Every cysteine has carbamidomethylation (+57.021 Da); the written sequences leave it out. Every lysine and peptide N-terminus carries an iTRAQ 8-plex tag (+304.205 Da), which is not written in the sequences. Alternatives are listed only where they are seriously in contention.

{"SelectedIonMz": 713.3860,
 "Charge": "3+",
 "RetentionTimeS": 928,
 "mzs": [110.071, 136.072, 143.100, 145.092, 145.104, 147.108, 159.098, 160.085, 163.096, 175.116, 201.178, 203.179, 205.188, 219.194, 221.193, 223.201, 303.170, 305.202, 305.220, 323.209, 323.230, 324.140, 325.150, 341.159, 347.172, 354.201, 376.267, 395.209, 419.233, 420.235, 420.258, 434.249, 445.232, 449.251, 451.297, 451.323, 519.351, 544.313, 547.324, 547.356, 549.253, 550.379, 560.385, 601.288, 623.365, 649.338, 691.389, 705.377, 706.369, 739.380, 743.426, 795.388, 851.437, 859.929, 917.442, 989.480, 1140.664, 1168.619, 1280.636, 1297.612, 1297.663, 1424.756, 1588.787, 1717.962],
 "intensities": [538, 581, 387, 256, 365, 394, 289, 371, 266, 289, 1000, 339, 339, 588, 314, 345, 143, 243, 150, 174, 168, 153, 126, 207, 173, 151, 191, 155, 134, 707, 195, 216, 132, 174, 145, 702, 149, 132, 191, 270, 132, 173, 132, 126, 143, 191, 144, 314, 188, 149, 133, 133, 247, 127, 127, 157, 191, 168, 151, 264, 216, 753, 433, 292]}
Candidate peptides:
1. DFRPGGYAEYQVK (90%)
Modified residues: only the fixed ones; Precursor mass error: -2.6 ppm; Intensity explained: 11%; Bonds covered: 4 of 12; Order not fixed by the main ion series: D1-A8, Y10-Q11
Fragment annotation: 451.32 = y1+; 649.34 = b9++; 1168.62 = b8+; 1280.64 = b9-NH3+; 1297.66 = b9+; 1588.79 = b11+

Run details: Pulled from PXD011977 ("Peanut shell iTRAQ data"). Derived from Arachis hypogaea. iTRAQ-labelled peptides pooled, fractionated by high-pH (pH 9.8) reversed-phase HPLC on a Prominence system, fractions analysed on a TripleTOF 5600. Recorded for this sample: run type: fraction series; material: shell; extract: high-pH reversed-phase peptide fraction; itraq channels: mixed treatment conditions. The digest was prepared with trypsin. Measurements were performed with TripleTOF 5600 as the instrument.